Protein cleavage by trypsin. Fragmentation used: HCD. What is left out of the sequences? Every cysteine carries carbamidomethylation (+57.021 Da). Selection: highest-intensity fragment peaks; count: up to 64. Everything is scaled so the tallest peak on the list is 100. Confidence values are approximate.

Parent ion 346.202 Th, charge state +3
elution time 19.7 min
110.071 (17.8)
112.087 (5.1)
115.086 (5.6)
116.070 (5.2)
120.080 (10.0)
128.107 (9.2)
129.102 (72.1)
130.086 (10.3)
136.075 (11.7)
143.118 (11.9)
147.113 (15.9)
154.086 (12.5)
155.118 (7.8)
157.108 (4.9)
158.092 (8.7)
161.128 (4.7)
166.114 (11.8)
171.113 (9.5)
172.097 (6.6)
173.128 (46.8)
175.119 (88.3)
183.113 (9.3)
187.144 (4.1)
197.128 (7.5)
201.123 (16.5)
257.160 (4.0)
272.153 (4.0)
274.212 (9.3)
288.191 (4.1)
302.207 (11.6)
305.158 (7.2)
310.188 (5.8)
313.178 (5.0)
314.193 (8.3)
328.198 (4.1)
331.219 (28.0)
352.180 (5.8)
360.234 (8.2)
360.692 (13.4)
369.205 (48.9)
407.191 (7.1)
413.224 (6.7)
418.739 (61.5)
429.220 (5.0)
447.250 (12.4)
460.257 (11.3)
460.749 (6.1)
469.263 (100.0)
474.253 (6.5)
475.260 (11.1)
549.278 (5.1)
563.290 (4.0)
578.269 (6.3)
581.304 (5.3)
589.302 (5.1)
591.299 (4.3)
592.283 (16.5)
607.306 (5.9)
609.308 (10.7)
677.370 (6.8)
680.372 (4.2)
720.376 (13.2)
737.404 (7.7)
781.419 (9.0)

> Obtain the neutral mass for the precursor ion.
1035.584 Da, i.e. (m/z − 1.00728) × 3.

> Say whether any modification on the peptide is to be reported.
No, nothing to report.

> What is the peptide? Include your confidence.
VTVKYDRR
Certainty: secure

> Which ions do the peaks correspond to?
imm R-NH3 112.087 | imm Y 136.075 | y1-H2O 157.108 | y1-NH3 158.092 | y2²⁺ 166.114 | a2 173.128 | y1 175.119 | b2-H2O 183.113 | b2 201.123 | y4²⁺ 305.158 | y7³⁺ 313.178 | y2-NH3 314.193 | y2 331.219 | y5-NH3²⁺ 360.692 | y5²⁺ 369.205 | internal KYD 407.191 | y6²⁺ 418.739 | y3-NH3 429.220 | y7-H2O²⁺ 460.257 | y7-NH3²⁺ 460.749 | y7²⁺ 469.263 | internal KYDR 563.290 | y4-H2O 591.299 | y4-NH3 592.283 | y4 609.308 | y5-NH3 720.376 | y5 737.404